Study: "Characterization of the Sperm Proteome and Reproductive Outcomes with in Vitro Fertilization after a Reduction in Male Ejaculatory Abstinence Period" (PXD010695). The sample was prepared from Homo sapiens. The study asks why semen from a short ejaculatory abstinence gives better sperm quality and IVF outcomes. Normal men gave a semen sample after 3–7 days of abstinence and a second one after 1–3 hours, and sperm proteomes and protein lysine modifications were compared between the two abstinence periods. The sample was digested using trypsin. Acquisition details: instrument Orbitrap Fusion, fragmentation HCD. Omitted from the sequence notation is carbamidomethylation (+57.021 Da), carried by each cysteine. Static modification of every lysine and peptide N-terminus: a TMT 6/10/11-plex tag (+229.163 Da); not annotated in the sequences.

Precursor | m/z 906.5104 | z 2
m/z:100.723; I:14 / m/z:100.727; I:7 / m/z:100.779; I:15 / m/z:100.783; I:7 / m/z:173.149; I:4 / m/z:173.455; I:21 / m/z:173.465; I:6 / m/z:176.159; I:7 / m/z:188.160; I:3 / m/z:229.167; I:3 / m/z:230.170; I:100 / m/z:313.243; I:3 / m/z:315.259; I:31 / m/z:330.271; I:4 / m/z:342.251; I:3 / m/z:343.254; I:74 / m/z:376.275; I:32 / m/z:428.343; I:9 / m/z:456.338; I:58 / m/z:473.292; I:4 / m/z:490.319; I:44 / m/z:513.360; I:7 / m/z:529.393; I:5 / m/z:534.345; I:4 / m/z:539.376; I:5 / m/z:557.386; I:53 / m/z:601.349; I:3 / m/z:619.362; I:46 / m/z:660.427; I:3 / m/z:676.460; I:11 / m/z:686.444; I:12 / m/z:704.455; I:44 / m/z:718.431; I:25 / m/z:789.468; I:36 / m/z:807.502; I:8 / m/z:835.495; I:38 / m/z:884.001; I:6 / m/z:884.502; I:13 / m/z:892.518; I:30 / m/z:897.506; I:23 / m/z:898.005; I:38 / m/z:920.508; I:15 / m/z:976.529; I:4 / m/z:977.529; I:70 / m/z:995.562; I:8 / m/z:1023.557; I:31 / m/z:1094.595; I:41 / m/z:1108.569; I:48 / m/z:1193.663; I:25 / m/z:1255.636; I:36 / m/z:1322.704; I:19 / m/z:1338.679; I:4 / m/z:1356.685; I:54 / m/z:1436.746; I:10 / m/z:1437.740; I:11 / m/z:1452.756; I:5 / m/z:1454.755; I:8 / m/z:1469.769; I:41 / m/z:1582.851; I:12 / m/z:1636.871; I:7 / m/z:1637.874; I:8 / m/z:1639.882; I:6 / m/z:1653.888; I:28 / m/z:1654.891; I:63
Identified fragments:
| m/z | ion |
|---|---|
| 230.170 | intact tag |
| 315.259 | a1 |
| 343.254 | b1 |
| 376.275 | y1 |
| 428.343 | a2 |
| 456.338 | b2 |
| 473.292 | y2-NH3 |
| 490.319 | y2 |
| 529.393 | a3 |
| 539.376 | b3-H2O |
| 557.386 | b3 |
| 601.349 | y3-H2O |
| 619.362 | y3 |
| 676.460 | a4 |
| 686.444 | b4-H2O |
| 704.455 | b4 |
| 718.431 | y4 |
| 789.468 | y5 |
| 807.502 | a5 |
| 835.495 | b5 |
| 892.518 | b6 |
| 897.506 | precursor-H2O^2+ |
| 898.005 | precursor-NH3^2+ |
| 920.508 | y6 |
| 977.529 | y7 |
| 995.562 | a7 |
| 1023.557 | b7 |
| 1094.595 | b8 |
| 1108.569 | y8 |
| 1193.663 | b9 |
| 1255.636 | y9 |
| 1322.704 | b10 |
| 1338.679 | y10-H2O |
| 1356.685 | y10 |
| 1436.746 | b11 |
| 1437.740 | b11 iso1 |
| 1469.769 | y11 |
Leading candidate: LLTFMGMAVENK
Conf.: firm
Calculated monoisotopic mass: 1811.0091 Da | Precursor error: -1.6 ppm | Matched intensity: 81% | Bonds covered: 11 of 11 | Protein's organism: Homo sapiens | Residues the ladder does not order: none